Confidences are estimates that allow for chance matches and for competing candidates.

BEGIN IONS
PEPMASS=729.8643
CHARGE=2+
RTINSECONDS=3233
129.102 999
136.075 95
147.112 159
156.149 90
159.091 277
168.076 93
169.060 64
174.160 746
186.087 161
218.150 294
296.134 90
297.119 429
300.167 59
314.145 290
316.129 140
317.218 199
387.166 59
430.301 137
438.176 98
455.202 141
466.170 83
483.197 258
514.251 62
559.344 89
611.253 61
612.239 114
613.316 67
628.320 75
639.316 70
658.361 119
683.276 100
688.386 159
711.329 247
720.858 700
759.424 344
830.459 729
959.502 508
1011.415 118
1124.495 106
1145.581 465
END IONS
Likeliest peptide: QGQWEAAEEIVAK
Probability correct: 99%
PTMs: none | Elemental formula: C64H99N17O22 | Theoretical neutral mass: 1457.7151 Da | Precursor error: -0.7 ppm | Matched intensity: 79% | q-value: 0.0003 | Precursor neutral mass: 1457.714 Da | Order not fixed by the main ion series: Q1-G2
Marked peaks: 147.112 y1 +K, 218.150 y2 +A, 317.218 y3 +V, 430.301 y4 +I, 559.344 y5 +E, 688.386 y6 +E, 759.424 y7 +A, 830.459 y8 +A, 959.502 y9 +E, 1145.581 y10 +W, 186.087 b2 +QG, 314.145 b3 +Q, 129.102 y1-H2O, 628.320 y11-H2O++, 168.076 b2-H2O, 169.060 b2-NH3, 296.134 b3-H2O, 297.119 b3-NH3, 483.197 b4-NH3, 611.253 b5-H2O, 612.239 b5-NH3, 683.276 b6-NH3, 1011.415 b9-H2O, 1124.495 b10-H2O, 720.858 precursor-H2O++, 316.129 int. WE, 387.166 int. WEA, 159.091 imm. W

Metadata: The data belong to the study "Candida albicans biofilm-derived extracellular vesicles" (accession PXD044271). The sample was prepared from Candida albicans. Proteomic identification of proteins carried by extracellular vesicles isolated from 48-h biofilms of Candida albicans, used to study the vesicles' roles in caspofungin tolerance, biofilm detachment and proteolytic activity. The deposited run covers vesicles from strain SC5314. Biofilm EVs (20 µg protein) lysed in SDS with sonication, TCA precipitated, SP3 bead cleanup, DTT/IAA, Trypsin/Lys-C digestion; nanoLC (PepMap C18) coupled to Q Exactive, data-dependent MS/MS, Mascot search against Swiss-Prot Fungi. Experimental condition: strain: SC5314; material: biofilm-derived extracellular vesicles; medium: RPMI 1640 with HEPES; time: 48 h biofilm growth. The peptides come from proteins digested with trypsin. Spectra were acquired on Q Exactive HF.